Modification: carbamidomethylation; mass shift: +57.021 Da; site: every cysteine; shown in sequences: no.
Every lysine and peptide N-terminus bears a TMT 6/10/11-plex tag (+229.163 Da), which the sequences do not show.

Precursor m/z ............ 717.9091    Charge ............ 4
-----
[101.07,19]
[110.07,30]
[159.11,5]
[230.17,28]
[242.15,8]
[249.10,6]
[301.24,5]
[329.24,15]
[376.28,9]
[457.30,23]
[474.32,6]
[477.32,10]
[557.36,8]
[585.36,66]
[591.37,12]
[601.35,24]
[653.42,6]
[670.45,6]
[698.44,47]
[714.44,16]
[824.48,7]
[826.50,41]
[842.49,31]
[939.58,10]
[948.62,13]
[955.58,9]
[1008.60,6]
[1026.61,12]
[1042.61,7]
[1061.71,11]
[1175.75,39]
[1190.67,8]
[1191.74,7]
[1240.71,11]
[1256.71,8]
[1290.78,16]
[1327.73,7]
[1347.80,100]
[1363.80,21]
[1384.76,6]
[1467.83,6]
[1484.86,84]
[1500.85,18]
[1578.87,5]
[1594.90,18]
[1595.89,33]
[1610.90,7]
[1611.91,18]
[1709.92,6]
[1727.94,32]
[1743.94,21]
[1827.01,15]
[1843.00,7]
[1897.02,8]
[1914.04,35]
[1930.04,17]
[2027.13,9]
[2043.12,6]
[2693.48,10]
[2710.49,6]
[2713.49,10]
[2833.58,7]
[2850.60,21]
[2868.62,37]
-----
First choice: VQQLQISVDQH[Oxidation]GDNLKNTK (60%)
Observed mass: 2867.607 Da
Peaks accounted for:
-----
[101.07,19] <Q immonium>
[110.07,30] <H immonium>
[159.11,5] <unassigned>
[230.17,28] <cleaved tag>
[242.15,8] <int(QL)>
[249.10,6] <unassigned>
[301.24,5] <a1>
[329.24,15] <b1>
[376.28,9] <y1>
[457.30,23] <b2>
[474.32,6] <unassigned>
[477.32,10] <y2>
[557.36,8] <a3>
[585.36,66] <b3>
[591.37,12] <y3>
[601.35,24] <unassigned>
[653.42,6] <unassigned>
[670.45,6] <a4>
[698.44,47] <b4>
[714.44,16] <unassigned>
[824.48,7] <unassigned>
[826.50,41] <b5>
[842.49,31] <unassigned>
[939.58,10] <b6>
[948.62,13] <y4>
[955.58,9] <unassigned>
[1008.60,6] <b7-H2O>
[1026.61,12] <b7>
[1042.61,7] <unassigned>
[1061.71,11] <y5>
[1175.75,39] <y6>
[1190.67,8] <unassigned>
[1191.74,7] <unassigned>
[1240.71,11] <b9>
[1256.71,8] <unassigned>
[1290.78,16] <y7>
[1327.73,7] <unassigned>
[1347.80,100] <y8>
[1363.80,21] <unassigned>
[1384.76,6] <unassigned>
[1467.83,6] <unassigned>
[1484.86,84] <unassigned>
[1500.85,18] <y9>
[1578.87,5] <unassigned>
[1594.90,18] <unassigned>
[1595.89,33] <unassigned>
[1610.90,7] <y10-H2O>
[1611.91,18] <unassigned>
[1709.92,6] <unassigned>
[1727.94,32] <unassigned>
[1743.94,21] <y11>
[1827.01,15] <unassigned>
[1843.00,7] <y12>
[1897.02,8] <unassigned>
[1914.04,35] <unassigned>
[1930.04,17] <y13>
[2027.13,9] <unassigned>
[2043.12,6] <y14>
[2693.48,10] <unassigned>
[2710.49,6] <unassigned>
[2713.49,10] <unassigned>
[2833.58,7] <unassigned>
[2850.60,21] <unassigned>
[2868.62,37] <p>
-----

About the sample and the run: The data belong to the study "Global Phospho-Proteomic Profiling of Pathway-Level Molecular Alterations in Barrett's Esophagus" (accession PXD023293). The sample analysed here came from Homo sapiens. Recorded for this sample: material: esophageal biopsy; multiplexed: Barrett's esophagus, paired adjacent normal and non-Barrett's control biopsies. Cleavage enzyme: trypsin. Acquired on Q Exactive HF-X. Processing: isotope clusters collapsed and converted to charge 1; other peaks left as measured.